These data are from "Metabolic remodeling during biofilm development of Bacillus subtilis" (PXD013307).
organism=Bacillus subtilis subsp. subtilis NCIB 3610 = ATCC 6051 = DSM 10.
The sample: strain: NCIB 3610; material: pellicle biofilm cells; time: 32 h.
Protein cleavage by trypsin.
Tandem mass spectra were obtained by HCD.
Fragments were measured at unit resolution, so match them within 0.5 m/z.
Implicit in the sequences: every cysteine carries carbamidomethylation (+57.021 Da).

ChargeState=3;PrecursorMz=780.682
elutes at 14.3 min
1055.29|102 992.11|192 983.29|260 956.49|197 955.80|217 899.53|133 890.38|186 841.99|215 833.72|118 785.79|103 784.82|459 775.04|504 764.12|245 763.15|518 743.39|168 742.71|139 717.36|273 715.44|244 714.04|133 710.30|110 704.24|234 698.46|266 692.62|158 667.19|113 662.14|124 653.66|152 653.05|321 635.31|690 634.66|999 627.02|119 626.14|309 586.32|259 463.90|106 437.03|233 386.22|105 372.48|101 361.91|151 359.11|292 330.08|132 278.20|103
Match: DDQANNDGNKPPSDESRNPNR
Assignment confidence: 99%
Mods: none
Formula: C90H142N34O40
Backbone bonds with an ion: 9 of 20
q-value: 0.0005
Source protein: Alkaline phosphatase D (phoD, P42251)
Protein's organism: Bacillus subtilis
Measured neutral mass: 2339.024 Da
Residues the ladder does not order: G8-K10, P12-E15, S16-N18, P19-R21
Peaks accounted for: y3 = 386.22, y6 = 743.39, y6 2+ = 372.48, y10 2+ = 586.32, y11 2+ = 634.66, y14 2+ = 784.82, y15 2+ = 841.99, y17 2+ = 955.80, y19 3+ = 704.24, b3 = 359.11, precursor-H2O 3+ = 775.04